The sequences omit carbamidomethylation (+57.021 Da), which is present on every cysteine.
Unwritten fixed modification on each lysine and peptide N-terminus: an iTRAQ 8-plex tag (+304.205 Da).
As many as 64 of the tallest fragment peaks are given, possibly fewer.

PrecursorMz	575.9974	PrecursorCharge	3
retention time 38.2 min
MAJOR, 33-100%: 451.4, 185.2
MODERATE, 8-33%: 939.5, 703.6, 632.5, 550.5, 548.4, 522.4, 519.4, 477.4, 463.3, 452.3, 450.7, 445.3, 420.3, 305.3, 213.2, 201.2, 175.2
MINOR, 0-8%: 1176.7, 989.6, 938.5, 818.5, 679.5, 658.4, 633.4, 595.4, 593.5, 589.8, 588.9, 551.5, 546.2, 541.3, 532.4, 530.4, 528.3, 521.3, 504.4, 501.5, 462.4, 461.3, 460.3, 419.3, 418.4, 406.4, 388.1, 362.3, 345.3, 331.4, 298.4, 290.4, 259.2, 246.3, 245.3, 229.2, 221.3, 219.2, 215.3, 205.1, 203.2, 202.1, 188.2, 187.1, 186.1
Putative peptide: TILADNDEVK
Confidence in the match: secure
Mods: only the fixed ones
Formula: C61[13C]14H128N18[15N]2O25
Theoretical neutral mass: 1724.9770 Da
Precursor mass error: -3.8 ppm
Share of listed intensity explained: 35%
Bonds covered: 8 of 9
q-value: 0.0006
Precursor neutral mass: 1724.970 Da
Residues whose order the peaks leave open: N6-D7
Marked peaks: 406.4 [b_1] | 451.4 [y_1] | 452.3 [y_1 iso1] | 519.4 [b_2] | 550.5 [y_2] | 551.5 [y_2 iso1] | 588.9 [b_8^2] | 632.5 [b_3] | 633.4 [b_3 iso1] | 679.5 [y_3] | 703.6 [b_4] | 818.5 [b_5] | 1176.7 [b_8]

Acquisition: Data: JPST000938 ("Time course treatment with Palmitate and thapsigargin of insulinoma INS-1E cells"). Sample species: Rattus rattus. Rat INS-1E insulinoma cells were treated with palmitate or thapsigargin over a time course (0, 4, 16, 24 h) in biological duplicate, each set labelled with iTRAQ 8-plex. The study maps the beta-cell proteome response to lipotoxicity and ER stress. Sample conditions: material: INS-1E insulinoma cells; strain: INS-1E. Proteins were digested with trypsin. Run on LTQ Orbitrap Velos, fragmented with CID. Fragment masses are of low resolution, good to about 0.5 m/z.